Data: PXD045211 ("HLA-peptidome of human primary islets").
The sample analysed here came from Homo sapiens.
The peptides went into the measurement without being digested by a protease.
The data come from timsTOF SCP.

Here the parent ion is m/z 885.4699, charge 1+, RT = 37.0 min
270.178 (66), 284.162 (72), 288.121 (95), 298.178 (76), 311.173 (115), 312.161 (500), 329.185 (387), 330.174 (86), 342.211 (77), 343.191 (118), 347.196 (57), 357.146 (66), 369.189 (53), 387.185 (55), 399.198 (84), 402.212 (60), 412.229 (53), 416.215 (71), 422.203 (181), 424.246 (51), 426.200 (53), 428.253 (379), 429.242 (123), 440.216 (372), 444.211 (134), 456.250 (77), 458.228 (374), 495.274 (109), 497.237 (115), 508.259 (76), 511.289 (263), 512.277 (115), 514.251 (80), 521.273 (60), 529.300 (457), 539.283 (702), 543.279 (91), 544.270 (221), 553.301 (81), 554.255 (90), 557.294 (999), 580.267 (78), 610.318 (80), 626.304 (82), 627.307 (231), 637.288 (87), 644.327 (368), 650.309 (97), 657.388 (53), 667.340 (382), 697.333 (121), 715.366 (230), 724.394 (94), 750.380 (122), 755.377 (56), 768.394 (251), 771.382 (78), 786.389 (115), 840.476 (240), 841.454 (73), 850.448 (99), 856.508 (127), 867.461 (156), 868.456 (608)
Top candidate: IGASVDPAGV
Conf.: 99%
Mods: none | Molecular formula: C38H64N10O14 | Mass error: +2.6 ppm | Explained intensity: 50% | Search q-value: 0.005 | Source protein: E3 ubiquitin-protein ligase UBR4 (UBR4, Q5T4S7) | Position in protein: 2405-2414 | Organism: Homo sapiens | Residues the ladder does not order: I1-G2, P7-G9
Fragment assignments: 557.294 (y6), 539.283 (y6-H2O), 868.456 (p-NH3), 312.161 (internal VDP), 329.185 (b4), 428.253 (b5), 458.228 (y5), 440.216 (y5-H2O), 644.327 (y7), 768.394 (b9), 715.366 (y8), 867.461 (p-H2O), 750.380 (b9-H2O), 543.279 (b6)